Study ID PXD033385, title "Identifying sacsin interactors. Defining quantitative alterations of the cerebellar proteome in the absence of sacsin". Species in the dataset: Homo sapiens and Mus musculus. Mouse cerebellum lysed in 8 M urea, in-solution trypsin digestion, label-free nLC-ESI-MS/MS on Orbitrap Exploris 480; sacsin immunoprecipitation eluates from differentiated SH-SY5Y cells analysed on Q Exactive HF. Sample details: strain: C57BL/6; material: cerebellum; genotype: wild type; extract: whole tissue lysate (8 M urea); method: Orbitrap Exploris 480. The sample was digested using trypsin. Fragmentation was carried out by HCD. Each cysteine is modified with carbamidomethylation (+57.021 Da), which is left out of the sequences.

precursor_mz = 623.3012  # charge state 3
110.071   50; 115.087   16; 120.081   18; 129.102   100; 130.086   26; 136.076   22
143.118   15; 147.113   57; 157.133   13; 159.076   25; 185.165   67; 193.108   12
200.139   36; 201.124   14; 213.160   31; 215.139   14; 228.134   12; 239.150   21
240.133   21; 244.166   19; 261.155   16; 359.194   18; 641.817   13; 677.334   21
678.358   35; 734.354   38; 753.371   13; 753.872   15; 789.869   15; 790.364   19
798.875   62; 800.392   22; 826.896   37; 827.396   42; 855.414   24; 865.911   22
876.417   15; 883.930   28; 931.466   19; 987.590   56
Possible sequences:
- TGLENAQDRFATMTANK (prob. 99%)
Modified residues: none | Elemental formula: C77H126N24O28S | Calculated mass: 1866.8894 Da | Matched intensity: 43% | Bond coverage: 8 of 16 | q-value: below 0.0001 | Organism: Mus musculus | Precursor neutral mass: 1866.882 Da | Order not shown by the fragments: Q7-A15
Annotation: 120.081 (imm. F), 129.102 (y1-H2O), 130.086 (y1-NH3), 147.113 (y1), 159.076 (b2), 244.166 (a3), 261.155 (y2), 641.817 (y11++), 677.334 (y12++), 734.354 (y13++), 789.869 (y14-H2O++), 790.364 (y14-NH3++), 798.875 (y14++), 855.414 (y15++), 883.930 (y16++)